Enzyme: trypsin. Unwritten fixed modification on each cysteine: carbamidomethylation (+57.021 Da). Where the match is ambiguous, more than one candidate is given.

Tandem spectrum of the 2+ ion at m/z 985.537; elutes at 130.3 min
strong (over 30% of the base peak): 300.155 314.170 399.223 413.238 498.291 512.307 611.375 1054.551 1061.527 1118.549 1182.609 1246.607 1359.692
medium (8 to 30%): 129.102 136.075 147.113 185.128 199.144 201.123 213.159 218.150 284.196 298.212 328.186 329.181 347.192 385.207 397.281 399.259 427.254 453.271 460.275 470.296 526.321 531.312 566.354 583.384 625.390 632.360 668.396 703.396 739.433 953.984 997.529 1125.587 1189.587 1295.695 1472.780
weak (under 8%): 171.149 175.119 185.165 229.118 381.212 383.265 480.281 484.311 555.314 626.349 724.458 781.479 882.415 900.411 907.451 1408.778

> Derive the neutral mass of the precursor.
The calculation (m/z − 1.00728) × 2 returns 1969.059 Da.

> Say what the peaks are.
ion	m/z
y1 +K	147.113
y2 +A	218.150
y3 +E	347.192
y4 +I	460.275
y5 +A	531.312
y6 +T	632.360
y7 +A	703.396
y9 +GM[Oxidation]	907.451
y11 +PG	1061.527
y12 +G	1118.549
y13 +A	1189.587
y14 +G	1246.607
y15 +I	1359.692
y16 +I	1472.780
b2 +VV	199.144
b3 +D	314.170
b4 +I	427.254
b5 +A	498.291
b6 +I	611.375
b7 +I	724.458
b8 +G	781.479
y1-H2O	129.102
y2-NH3	201.123
y3-H2O	329.181
y11-CH4SO	997.529
y12-CH4SO	1054.551
y13-CH4SO	1125.587
y14-CH4SO	1182.609
y15-CH4SO	1295.695
y16-CH4SO	1408.778
b5-H2O	480.281
a2	171.149
a4	399.259
a5	470.296
a6	583.384
int IA	185.128
int DI	229.118
int IIG	284.196
int IAI	298.212
int DIA	300.155
int VDI	328.186
int AIEA	385.207
int VDIA	399.223
int DIAI	413.238

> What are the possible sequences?
VVDIAIIGAGPGGM[Oxidation]ATAIEAK
Posterior probability: 99%
Other candidates: n/a

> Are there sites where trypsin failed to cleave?
The peptide contains none.

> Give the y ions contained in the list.
y1, y2, y3, y4, y5, y6, y7, y9, y11, y12, y13, y14, y15 and y16.